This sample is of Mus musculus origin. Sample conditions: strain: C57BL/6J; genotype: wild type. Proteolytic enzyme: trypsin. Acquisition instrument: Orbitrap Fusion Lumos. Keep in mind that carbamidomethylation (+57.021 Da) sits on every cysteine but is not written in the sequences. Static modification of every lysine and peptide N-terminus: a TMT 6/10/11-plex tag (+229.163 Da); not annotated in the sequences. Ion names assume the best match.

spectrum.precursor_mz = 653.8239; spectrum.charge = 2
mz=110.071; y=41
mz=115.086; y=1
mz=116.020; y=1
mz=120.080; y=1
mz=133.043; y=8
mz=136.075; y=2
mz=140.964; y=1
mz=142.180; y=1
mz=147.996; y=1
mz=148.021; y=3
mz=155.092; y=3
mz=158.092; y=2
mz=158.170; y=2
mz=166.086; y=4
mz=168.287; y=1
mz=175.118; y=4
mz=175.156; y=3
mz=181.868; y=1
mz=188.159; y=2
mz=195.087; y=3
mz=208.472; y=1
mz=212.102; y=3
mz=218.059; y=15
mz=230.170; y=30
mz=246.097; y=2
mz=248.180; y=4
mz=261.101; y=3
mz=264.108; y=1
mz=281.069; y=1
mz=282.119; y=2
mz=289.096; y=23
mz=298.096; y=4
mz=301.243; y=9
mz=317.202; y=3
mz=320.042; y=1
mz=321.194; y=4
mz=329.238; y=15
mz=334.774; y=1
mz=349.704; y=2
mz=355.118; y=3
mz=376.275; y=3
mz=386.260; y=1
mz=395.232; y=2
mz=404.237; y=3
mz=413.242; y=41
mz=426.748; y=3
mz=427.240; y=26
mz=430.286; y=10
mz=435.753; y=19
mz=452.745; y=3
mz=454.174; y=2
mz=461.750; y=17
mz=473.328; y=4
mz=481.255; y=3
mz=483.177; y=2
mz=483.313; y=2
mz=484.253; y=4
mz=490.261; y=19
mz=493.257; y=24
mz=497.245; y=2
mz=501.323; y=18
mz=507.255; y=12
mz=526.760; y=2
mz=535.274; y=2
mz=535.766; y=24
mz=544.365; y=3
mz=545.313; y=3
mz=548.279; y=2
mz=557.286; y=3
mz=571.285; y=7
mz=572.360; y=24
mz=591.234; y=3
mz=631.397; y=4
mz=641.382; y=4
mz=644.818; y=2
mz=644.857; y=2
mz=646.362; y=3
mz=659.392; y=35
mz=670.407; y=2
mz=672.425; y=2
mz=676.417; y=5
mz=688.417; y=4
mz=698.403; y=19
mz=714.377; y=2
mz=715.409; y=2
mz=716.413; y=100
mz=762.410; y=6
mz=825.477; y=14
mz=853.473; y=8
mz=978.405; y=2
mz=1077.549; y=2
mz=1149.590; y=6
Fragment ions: y1 +F at 166.086, y4 +CGA at 454.174, y5 +H at 591.234, y10 at 978.405, b1 +V at 329.238, b2 +T at 430.286, b3 +A at 501.323, b4 +A at 572.360, b5 +S at 659.392, b6 +G at 716.413, b7 +H at 853.473, b7 2+ at 427.240, b8 2+ +C at 507.255, b9 2+ +G at 535.766, b10 2+ +A at 571.285, b3-H2O at 483.313, b5-H2O at 641.382, b6-H2O at 698.403, b9-H2O 2+ at 526.760, a1 at 301.243, a3 at 473.328, a4 at 544.365, a5 at 631.397, a6 at 688.417, a7 at 825.477, precursor-H2O 2+ at 644.818, int(GH) at 195.087, int(CG) at 218.059, int(SGH-H2O) at 264.108, int(SGH) at 282.119, int(CGA) at 289.096, int(HC) at 298.096, int(GHC) at 355.118, imm(H) at 110.071, imm(F) at 120.080, imm(C(cam)) at 133.043, tag ion at 230.170
Best hit: VTAASGHCGAF
P(correct): 99%
Calculated mass: 1305.6339 Da | Error: -0.5 ppm | Explained intensity: 67% | Cleavages seen: 10 of 10 | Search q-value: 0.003 | Protein: Constitutive coactivator of PPAR-gamma-like protein 1 (FAM120A, Q6A0A9) | Residues: 910-920 | Taxon: Mus musculus | Peptide ends: one end was not made by the enzyme | Order taken from the database: none